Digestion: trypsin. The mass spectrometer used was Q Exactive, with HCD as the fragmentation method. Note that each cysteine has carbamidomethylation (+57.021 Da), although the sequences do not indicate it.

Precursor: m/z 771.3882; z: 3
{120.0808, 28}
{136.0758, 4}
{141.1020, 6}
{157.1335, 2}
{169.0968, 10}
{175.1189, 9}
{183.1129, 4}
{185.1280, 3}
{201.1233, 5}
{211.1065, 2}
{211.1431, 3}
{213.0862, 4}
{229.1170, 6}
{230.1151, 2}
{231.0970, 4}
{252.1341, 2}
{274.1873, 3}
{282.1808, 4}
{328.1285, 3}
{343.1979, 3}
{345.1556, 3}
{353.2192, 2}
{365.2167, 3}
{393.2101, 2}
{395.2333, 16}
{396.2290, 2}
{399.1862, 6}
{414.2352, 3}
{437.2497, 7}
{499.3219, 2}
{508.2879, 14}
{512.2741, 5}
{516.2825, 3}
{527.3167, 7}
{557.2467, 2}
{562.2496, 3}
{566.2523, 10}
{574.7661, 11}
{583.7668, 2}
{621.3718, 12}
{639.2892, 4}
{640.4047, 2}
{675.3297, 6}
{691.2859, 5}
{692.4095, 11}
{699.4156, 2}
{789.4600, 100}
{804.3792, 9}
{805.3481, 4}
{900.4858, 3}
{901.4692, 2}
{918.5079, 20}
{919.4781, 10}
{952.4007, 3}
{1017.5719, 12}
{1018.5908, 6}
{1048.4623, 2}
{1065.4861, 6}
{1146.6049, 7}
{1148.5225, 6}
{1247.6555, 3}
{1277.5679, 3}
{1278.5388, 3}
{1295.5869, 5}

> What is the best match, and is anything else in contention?
IPTAEYENFTEVEPALAYVR (secure)

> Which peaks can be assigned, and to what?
{"120.0808": "immonium F", "136.0758": "immonium Y", "141.1020": "internal-PA-28", "157.1335": "internal-AL-28", "169.0968": "internal-PA", "175.1189": "y1", "185.1280": "internal-AL", "201.1233": "internal-EV-28", "211.1065": "internal-EV-18", "211.1431": "b2", "213.0862": "internal-TE-18", "229.1170": "internal-EV", "231.0970": "internal-TE", "274.1873": "y2", "282.1808": "internal-PAL", "353.2192": "internal-PALA", "365.2167": "b4-18", "395.2333": "y7^2", "399.1862": "internal-PTAE", "437.2497": "y3", "508.2879": "y4", "512.2741": "b5", "516.2825": "internal-PALAY", "562.2496": "internal-PTAEY", "621.3718": "y5", "675.3297": "b6", "692.4095": "y6", "789.4600": "y7", "804.3792": "b7", "900.4858": "y8-18", "901.4692": "y8-17", "918.5079": "y8", "1017.5719": "y9", "1048.4623": "b9-17", "1065.4861": "b9", "1146.6049": "y10", "1148.5225": "b10-18", "1247.6555": "y11", "1277.5679": "b11-18", "1278.5388": "b11-17", "1295.5869": "b11"}

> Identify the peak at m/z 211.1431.
m/z 211.1431: b2, the first 2 residues (IP), charge 1+.

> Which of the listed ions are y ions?
y1, y2, y3, y4, y5, y6, y7, y8, y9, y10 and y11.